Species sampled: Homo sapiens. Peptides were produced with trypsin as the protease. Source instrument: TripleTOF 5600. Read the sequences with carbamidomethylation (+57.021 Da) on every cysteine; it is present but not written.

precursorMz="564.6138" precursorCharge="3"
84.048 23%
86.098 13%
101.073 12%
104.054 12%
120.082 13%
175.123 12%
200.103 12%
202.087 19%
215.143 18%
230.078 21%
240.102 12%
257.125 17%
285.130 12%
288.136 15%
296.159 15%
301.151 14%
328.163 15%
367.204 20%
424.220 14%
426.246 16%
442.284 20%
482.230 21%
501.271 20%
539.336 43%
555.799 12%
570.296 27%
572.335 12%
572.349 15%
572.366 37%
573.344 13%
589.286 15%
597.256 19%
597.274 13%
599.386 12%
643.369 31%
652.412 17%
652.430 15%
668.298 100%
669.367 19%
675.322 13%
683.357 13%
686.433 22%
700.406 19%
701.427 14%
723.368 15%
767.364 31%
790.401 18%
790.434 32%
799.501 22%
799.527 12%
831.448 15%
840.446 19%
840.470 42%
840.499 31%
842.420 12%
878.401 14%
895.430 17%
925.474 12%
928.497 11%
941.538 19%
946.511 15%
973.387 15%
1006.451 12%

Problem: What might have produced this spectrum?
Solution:
#1 ELAQQVQQVADDYGK (prob. 99%)

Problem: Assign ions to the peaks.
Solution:
y6: 668.298
y7: 767.364
b5: 570.296
y4: 482.230
y3: 367.204
y5: 597.256
b6: 669.367
a2: 215.143
y8: 895.430
internal AQQ: 328.163
b3-H2O: 296.159
y8-NH3: 878.401
b4-H2O: 424.220
imm(L/I): 86.098
imm(Q): 101.073
b8: 925.474
y9-NH3: 1006.451

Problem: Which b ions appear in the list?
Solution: b5, b6 and b8.

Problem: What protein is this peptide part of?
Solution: Probable ATP-dependent RNA helicase DDX17 (DDX17, Q92841), residues 255 to 269.

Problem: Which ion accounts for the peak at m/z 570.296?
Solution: m/z 570.296 is labelled b5, which refers to the first 5 residues (ELAQQ), charge 1+.